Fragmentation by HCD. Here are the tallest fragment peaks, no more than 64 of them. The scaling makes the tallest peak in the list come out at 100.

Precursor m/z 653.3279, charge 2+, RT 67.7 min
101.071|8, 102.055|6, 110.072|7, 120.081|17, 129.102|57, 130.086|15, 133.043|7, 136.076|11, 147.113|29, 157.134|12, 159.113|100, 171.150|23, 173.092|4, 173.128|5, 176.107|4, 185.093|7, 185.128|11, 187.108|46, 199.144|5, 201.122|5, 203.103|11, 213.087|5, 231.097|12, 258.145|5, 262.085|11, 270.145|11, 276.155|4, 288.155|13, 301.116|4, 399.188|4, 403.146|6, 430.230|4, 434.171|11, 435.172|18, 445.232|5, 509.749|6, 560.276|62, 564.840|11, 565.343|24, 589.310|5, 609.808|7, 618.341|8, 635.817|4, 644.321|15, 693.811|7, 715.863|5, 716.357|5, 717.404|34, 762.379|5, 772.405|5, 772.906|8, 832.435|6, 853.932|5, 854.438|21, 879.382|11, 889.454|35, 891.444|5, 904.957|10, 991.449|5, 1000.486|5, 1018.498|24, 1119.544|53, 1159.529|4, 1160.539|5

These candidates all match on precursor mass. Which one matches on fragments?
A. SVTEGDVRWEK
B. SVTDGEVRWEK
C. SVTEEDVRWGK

Result: A, SVTEGDVRWEK. The matched b and y ions number 15 for A, 12 for B and 11 for C.

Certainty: almost certain
Peak labels: y_1+ (147.113), y_2+ (276.155), y_4+ (618.341), y_5+ (717.404), y_6+ (832.435), y_7+ (889.454), y_7++ (445.232), y_8+ (1018.498), y_8++ (509.749), y_9+ (1119.544), y_9++ (560.276), y_10++ (609.808), b_2+ (187.108), b_3+ (288.155), b_10+ (1159.529), y_1-H2O+ (129.102), y_1-NH3+ (130.086), y_2-H2O+ (258.145), y_8-H2O+ (1000.486), b_3-H2O+ (270.145), b_4-H2O+ (399.188), a_2+ (159.113), precursor-H2O++ (644.321), VT-CO internal (173.128), VT internal (201.122), TE-CO internal (203.103), TE-H2O internal (213.087), TE internal (231.097), TEGD internal (403.146), immonium E (102.055), b_10+ M+1 (1160.539)